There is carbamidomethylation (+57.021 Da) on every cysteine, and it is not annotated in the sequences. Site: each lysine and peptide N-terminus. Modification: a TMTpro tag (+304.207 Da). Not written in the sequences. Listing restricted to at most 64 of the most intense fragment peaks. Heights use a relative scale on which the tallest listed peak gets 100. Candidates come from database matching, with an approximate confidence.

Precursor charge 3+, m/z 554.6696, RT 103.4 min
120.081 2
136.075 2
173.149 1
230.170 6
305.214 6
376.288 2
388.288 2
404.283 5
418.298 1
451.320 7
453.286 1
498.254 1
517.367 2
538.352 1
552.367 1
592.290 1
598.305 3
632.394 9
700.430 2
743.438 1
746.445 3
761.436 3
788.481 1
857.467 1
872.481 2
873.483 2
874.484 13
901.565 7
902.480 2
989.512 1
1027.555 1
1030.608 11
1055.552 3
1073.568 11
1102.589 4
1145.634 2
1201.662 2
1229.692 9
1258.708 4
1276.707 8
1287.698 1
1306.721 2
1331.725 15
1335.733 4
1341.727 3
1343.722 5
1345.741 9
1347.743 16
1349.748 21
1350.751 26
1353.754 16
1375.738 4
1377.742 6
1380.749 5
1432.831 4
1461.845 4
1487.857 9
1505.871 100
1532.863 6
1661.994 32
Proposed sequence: unassigned
Observed mass: 1660.987 Da

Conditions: Sample from Mus musculus. Sample conditions: material: chondrocytes; extract: total protein (unenriched); fraction: 09. Digestion: trypsin. Tandem mass spectra were obtained on Orbitrap Fusion Lumos.